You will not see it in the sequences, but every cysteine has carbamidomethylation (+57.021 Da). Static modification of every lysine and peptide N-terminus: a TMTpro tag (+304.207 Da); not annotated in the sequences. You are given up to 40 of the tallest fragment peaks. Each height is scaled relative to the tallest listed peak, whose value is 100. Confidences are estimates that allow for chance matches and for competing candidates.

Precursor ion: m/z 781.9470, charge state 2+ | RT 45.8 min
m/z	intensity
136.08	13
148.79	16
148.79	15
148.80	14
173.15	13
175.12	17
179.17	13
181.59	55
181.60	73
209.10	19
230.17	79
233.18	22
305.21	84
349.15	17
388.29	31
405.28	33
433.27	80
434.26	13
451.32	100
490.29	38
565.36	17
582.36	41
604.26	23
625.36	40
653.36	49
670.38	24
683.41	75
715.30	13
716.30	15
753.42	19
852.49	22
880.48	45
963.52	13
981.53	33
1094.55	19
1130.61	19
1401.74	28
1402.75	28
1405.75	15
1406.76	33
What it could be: {"QGYQVTMK": "99%"}
Monoisotopic mass: 1561.8783 Da
Mass error: +0.7 ppm
Source protein: Ornithine transcarbamylase, mitochondrial (Otc, P11725)
Location: 282-289
Annotated peaks: 136.08 is immonium Y, 305.21 is whole tag, 349.15 is internal-GYQ, 405.28 is a1, 433.27 is b1, 451.32 is y1, 490.29 is b2, 582.36 is y2, 625.36 is a3, 653.36 is b3, 683.41 is y3, 852.49 is a5, 880.48 is b5, 963.52 is b6-H2O, 981.53 is b6, 1130.61 is y7

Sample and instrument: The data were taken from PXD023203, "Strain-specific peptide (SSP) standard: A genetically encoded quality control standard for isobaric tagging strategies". Origin (species): Mus musculus. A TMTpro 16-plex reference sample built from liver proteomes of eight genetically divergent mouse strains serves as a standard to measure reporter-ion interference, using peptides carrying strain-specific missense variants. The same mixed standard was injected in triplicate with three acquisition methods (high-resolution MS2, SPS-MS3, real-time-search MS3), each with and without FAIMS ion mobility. Recorded for this sample: material: liver; mixed channels: liver from 8 mouse strains (129S1/SvImJ, A/J, C57BL/6J, CAST/EiJ, NOD/ShiLtJ, NZO/HlLtJ, PWK/PhJ, WSB/EiJ). Cleaved with trypsin. Setup: Orbitrap Eclipse, HCD.